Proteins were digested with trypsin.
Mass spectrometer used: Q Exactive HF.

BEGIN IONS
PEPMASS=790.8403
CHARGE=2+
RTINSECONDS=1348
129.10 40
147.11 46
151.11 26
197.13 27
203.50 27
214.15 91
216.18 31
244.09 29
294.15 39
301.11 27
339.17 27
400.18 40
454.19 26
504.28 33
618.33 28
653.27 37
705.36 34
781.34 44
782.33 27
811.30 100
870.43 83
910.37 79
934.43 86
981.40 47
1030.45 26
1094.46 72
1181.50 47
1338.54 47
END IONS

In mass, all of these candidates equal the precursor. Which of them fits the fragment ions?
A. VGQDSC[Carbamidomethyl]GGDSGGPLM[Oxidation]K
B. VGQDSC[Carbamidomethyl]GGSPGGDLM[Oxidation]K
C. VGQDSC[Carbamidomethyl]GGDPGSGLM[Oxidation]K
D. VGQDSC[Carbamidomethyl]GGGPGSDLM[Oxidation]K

A, VGQDSC[Carbamidomethyl]GGDSGGPLM[Oxidation]K. Matched b and y ions stand at 9 for A, 6 for B, 7 for C and 6 for D.

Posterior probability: 0.99
Identified fragments: a2 at 129.10, y1 at 147.11, y2 at 294.15, internal GQD at 301.11, b4 at 400.18, y4 at 504.28, y6 at 618.33, y7 at 705.36, parent-NH3^2 at 782.33, y10-CH4SO at 870.43, y10 at 934.43, y11 at 1094.46, y12 at 1181.50